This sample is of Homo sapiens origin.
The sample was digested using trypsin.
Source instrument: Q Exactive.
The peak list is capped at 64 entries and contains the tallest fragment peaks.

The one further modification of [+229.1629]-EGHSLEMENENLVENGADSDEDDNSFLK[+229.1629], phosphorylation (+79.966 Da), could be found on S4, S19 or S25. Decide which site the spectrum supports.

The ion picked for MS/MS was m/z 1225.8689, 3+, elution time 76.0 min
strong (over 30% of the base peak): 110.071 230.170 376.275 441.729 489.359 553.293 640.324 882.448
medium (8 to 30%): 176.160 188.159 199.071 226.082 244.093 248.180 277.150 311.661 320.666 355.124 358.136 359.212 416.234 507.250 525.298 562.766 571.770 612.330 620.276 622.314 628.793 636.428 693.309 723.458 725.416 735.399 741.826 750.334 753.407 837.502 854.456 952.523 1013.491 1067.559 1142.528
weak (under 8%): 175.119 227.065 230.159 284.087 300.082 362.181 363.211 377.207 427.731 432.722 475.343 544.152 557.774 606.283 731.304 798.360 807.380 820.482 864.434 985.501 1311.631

With the modification at S19, the peptide reads [+229.1629]-EGHSLEMENENLVENGADS[+79.9663]DEDDNSFLK[+229.1629]. The fragment evidence, y(4) at 723.458, y(5) at 837.502 and y(6) at 952.523, agrees with S19 but not with S25. Compatible with b(6)++ at 441.729, b(4) at 640.324 and b(6) at 882.448: S19. Not compatible: S4.

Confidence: 99%
Ion assignments: 110.071 (imm H) | 226.082 (int(EN-H2O)) | 230.170 (cleaved tag) | 244.093 (int(EN)) | 277.150 (b(3)++) | 311.661 (b(4)-H2O++) | 320.666 (b(4)++) | 358.136 (int(NEN)) | 359.212 (b(1)) | 376.275 (y(1)) | 377.207 (b(5)++) | 416.234 (b(2)) | 432.722 (b(6)-H2O++) | 441.729 (b(6)++) | 489.359 (y(2)) | 507.250 (b(7)++) | 525.298 (a(3)) | 553.293 (b(3)) | 562.766 (b(8)-H2O++) | 571.770 (b(8)++) | 612.330 (a(4)) | 620.276 (b(9)-NH3++) | 622.314 (b(4)-H2O) | 628.793 (b(9)++) | 636.428 (y(3)) | 640.324 (b(4)) | 693.309 (b(10)++) | 723.458 (y(4)) | 725.416 (a(5)) | 731.304 (y(10)-NH3++) | 735.399 (b(5)-H2O) | 741.826 (b(11)-NH3++) | 750.334 (b(11)++) | 753.407 (b(5)) | 798.360 (b(12)-NH3++) | 820.482 (y(5)-NH3) | 837.502 (y(5)) | 854.456 (a(6)) | 864.434 (b(6)-H2O) | 882.448 (b(6)) | 952.523 (y(6)) | 985.501 (a(7)) | 1013.491 (b(7)) | 1067.559 (y(7)) | 1142.528 (b(8)) | 1311.631 (y(9))